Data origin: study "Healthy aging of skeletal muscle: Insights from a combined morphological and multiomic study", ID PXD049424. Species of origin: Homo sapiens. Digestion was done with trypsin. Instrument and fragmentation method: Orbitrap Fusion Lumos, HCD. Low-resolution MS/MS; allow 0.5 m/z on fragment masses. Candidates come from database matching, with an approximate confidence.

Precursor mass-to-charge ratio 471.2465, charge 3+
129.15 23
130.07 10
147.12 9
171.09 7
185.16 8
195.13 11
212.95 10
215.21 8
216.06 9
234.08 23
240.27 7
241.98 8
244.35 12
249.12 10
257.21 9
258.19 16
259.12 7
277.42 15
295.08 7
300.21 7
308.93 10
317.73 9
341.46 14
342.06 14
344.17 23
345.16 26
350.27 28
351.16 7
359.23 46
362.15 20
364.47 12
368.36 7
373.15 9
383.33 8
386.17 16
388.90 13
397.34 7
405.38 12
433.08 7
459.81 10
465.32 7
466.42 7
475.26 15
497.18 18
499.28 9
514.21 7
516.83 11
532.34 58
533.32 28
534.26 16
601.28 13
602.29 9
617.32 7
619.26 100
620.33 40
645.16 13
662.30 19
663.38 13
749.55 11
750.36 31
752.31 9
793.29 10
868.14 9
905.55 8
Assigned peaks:
147.12  y1 +K
234.08  y2 +S
362.15  y3 +Q
475.26  y4 +L
532.34  y5 +G
619.26  y6 +S
750.36  y7 +M
257.21  b2 +KK
386.17  b3 +E
662.30  b5 +FE
793.29  b6 +M
397.34  b6++
216.06  y2-H2O
344.17  y3-H2O
345.16  y3-NH3
240.27  b2-NH3
516.83  b9-H2O++
129.15  b2++ or y1-H2O
465.32  parent-H2O+++
620.33  y6 isotope
Proposed sequence: KKEFEMSGLQSK (prob. 0.99)
Monoisotopic mass: 1410.7177 Da
Share of listed intensity explained: 47%
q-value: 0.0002
From protein: Myosin-1 (MYH1, P12882)
Precursor neutral mass: 1410.718 Da